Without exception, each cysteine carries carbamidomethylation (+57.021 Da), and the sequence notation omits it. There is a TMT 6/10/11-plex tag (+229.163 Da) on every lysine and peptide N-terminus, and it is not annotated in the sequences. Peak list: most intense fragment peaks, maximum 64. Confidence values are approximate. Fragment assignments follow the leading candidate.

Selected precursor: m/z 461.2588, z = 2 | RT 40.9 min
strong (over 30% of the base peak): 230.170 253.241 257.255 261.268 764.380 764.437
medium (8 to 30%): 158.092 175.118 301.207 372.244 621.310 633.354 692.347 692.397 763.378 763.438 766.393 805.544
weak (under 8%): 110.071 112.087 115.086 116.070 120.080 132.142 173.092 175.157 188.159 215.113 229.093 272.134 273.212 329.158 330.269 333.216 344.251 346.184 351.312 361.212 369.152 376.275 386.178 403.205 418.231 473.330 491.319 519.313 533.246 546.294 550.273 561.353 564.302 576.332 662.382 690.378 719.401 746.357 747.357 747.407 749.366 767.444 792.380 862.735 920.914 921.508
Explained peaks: imm(R-NH3) at 112.087; imm(F) at 120.080; y1-NH3 at 158.092; y1 at 175.118; y2-NH3 at 215.113; internal-GGGG at 229.093; tag ion at 230.170; y3-NH3 at 272.134; a1 at 273.212; b1 at 301.207; y4-NH3 at 329.158; a2 at 344.251; y4 at 346.184; b2 at 372.244; y5-NH3 at 386.178; y5 at 403.205; a3 at 491.319; b3 at 519.313; y6-NH3 at 533.246; y6 at 550.273; b4 at 576.332; y7 at 621.310; b5 at 633.354; a6 at 662.382; b6 at 690.378; p at 921.508
Best candidate: AAFGGGGR [99%]
Modifications: only the fixed ones | Molecular formula: C37[13C]4H65N12[15N]O11 | Theoretical neutral mass: 920.5031 Da | Mass error: -0.1 ppm | Bonds covered: 7 of 7 | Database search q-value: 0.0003 | Protein match: Pyruvate carboxylase (MGAL_10B012216, A0A8B6G4A3) | Protein positions: 210-217 | Organism: Mytilus galloprovincialis

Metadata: The sample is from Mytilus galloprovincialis. Conditions of this sample: run type: fraction series; material: gills; mixed conditions: control, solvent control (acetone) and TDCPP 10 µg/L at 7 and 28 days; extract: high pH reversed-phase peptide fraction; fraction: fraction 6. The digesting enzyme was trypsin. Spectra were acquired on LTQ Orbitrap Elite.